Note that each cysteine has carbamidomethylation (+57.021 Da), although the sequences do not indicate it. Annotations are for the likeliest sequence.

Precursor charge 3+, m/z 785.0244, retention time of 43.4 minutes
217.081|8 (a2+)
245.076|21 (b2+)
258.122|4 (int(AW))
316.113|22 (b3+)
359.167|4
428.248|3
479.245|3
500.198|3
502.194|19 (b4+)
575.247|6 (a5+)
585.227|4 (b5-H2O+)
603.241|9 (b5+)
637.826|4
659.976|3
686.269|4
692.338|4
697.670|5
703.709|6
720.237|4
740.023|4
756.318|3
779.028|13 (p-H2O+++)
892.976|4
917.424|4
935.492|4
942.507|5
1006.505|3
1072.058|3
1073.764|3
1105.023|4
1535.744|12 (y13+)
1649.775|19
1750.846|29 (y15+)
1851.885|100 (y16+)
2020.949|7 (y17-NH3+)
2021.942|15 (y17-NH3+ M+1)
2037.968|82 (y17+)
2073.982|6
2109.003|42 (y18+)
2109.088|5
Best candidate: DEAWTTNFDIWSRPLDGSDK
Estimated confidence: 90%
Not ruled out: none found
Modifications: none
Elemental formula: C104H149N27O36
Theoretical neutral mass: 2352.0659 Da
Share of listed intensity explained: 78%
Cleavages seen: 5 of 19
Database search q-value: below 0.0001
Protein: Acylamino-acid-releasing enzyme (CCNA_02065, A0A0H3C9P9)
Protein positions: 263-282
Protein's organism: Caulobacter vibrioides
Observed mass: 2352.051 Da

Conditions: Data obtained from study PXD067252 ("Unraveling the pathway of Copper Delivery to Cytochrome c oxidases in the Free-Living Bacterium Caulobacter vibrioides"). The material is from Caulobacter vibrioides NA1000. Sample details: strain: NA1000; material: whole cells. Proteins were cut into peptides with trypsin. Instrument: timsTOF Pro.